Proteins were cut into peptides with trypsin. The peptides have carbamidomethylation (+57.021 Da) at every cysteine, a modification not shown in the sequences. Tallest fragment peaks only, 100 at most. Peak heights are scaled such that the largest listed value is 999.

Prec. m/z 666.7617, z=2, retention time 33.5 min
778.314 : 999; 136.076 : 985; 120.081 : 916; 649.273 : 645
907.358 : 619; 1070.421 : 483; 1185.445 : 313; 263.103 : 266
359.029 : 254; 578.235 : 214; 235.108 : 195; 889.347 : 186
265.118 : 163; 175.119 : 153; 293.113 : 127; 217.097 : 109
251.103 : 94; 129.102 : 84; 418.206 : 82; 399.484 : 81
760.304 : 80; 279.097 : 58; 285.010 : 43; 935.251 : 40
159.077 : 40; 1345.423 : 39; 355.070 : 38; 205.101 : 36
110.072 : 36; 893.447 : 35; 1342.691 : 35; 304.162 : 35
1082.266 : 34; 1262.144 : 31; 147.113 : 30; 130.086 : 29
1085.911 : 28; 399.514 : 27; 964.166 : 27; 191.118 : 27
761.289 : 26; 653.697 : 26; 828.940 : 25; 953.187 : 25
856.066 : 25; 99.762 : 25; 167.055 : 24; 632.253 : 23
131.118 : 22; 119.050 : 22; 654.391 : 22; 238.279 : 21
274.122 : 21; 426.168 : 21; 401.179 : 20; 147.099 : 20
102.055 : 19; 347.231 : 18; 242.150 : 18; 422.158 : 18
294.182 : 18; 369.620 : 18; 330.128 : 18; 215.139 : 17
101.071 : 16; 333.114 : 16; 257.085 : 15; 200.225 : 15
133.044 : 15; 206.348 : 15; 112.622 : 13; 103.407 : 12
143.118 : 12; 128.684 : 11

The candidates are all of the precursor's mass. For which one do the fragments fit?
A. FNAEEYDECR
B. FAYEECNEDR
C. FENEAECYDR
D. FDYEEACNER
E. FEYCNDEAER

Best fit: D
Matching b and y ions: 2 for A, 2 for B, 2 for C, 11 for D and 3 for E.

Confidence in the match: confident
Fragment assignments: 175.12 is y1, 304.16 is y2, 418.21 is y3, 578.24 is y4, 649.27 is y5, 778.31 is y6, 907.36 is y7, 1070.42 is y8, 1185.45 is y9, 263.10 is b2, 426.17 is b3, 401.18 is y3-NH3, 760.30 is y6-H2O, 761.29 is y6-NH3, 889.35 is y7-H2O, 235.11 is a2, 251.10 is int(DY-CO), 265.12 is int(YE-CO), 279.10 is int(DY), 293.11 is int(YE), 330.13 is int(EEA), 422.16 is int(YEE), 102.06 is E immonium, 120.08 is F immonium, 133.04 is C(cam) immonium, 136.08 is Y immonium